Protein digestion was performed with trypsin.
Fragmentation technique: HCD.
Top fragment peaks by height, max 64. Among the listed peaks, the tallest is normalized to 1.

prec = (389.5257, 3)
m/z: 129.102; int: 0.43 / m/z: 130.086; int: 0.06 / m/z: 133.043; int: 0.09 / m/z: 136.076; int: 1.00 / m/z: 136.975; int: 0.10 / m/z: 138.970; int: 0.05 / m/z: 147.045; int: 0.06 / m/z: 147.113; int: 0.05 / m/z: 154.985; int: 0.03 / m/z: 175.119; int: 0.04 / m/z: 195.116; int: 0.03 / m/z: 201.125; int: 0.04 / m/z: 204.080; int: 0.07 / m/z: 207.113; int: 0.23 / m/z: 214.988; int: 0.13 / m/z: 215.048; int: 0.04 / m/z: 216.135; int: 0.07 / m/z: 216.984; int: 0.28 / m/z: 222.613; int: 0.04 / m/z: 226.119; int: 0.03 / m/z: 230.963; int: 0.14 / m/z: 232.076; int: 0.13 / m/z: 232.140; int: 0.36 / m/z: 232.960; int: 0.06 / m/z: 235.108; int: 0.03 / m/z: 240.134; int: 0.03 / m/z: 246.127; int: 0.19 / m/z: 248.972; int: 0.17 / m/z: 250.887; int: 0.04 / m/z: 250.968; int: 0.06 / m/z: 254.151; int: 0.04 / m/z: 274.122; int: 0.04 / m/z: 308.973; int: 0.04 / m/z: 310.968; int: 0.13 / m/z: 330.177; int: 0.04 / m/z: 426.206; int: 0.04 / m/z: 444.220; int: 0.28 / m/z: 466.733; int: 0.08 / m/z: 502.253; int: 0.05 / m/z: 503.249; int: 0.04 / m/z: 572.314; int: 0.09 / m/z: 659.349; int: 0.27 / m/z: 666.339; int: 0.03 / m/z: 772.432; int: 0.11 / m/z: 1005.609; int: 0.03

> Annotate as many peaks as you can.
y1 at 175.12 | y2 at 232.14 | y4 at 444.22 | y4++ at 222.61 | y5 at 572.31 | y6 at 659.35 | y6++ at 330.18 | y7 at 772.43 | y8++ at 466.73 | y9++ at 502.25 | b2 at 235.11 | y4-H2O at 426.21 | a2 at 207.11 | LS internal at 201.13 | AC[Carbamidomethyl]-CO internal at 204.08 | SK internal at 216.14 | AC[Carbamidomethyl] internal at 232.08 | C[Carbamidomethyl]L-CO internal at 246.13 | C[Carbamidomethyl]L internal at 274.12 | imm(C(cam)) at 133.04 | imm(Y) at 136.08

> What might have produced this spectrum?
  YAC[Carbamidomethyl]LSKPDGR | 99%

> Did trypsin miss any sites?
The peptide contains none.